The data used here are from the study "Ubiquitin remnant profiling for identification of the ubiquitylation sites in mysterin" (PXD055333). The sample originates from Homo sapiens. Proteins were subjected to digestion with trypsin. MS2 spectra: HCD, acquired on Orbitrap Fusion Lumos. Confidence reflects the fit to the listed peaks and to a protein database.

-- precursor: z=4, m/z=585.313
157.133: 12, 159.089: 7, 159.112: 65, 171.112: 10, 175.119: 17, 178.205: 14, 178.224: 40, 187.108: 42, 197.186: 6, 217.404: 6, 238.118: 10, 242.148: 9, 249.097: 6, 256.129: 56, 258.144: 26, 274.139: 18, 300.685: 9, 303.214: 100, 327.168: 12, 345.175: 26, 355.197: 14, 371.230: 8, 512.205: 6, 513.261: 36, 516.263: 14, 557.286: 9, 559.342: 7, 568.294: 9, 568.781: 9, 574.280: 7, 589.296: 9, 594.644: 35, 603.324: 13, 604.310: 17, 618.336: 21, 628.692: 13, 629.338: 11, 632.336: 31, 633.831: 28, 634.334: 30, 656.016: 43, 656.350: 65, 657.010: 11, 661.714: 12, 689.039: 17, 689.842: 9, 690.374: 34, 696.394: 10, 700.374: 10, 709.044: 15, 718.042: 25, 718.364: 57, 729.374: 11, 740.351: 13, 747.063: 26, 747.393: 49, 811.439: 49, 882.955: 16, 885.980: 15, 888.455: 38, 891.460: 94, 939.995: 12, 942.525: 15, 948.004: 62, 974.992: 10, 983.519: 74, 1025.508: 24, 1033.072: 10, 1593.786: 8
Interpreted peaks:
mz,ion
175.119,y1 +R
303.214,y2 +K
604.310,y5 +ADD
888.455,y8 +GIN
1025.508,y9 +H
513.261,y9++
633.831,y11++ +LQ
690.374,y12++ +L
811.439,y13++ +K[+114.0429]
891.460,y14++ +C[+57.0215]
594.644,y14+++
948.004,y15++ +L
632.336,y15+++
983.519,y16++ +A
656.016,y16+++
689.039,y17+++ +V
718.042,y18+++ +S
747.063,y19+++ +S
187.108,b2 +VS
274.139,b3 +S
568.781,y10-NH3++
882.955,y14-NH3++
974.992,y16-NH3++
256.129,b3-H2O
355.197,b4-H2O
159.112,a2
171.112,VA internal
242.148,LQ internal
258.144,SVA internal
345.175,SSVA internal
371.230,SVAL internal
516.263,LC[+57.0215]K[+114.0429] internal
634.334,y11++ iso1
656.350,y16+++ iso1
747.393,y19+++ iso1
Leading candidate: VSSVALC[+57.0215]K[+114.0429]LLQHGINADDKR (99%)
Chemical formula: C98H168N32O32S | Calculated mass: 2337.2223 Da | Cleavages seen: 14 of 19 | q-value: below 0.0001 | Protein match: Importin-9 (IPO9, Q96P70) | Neutral mass: 2337.223 Da | Order taken from the database: L10-Q11, G13-N15, A16-D18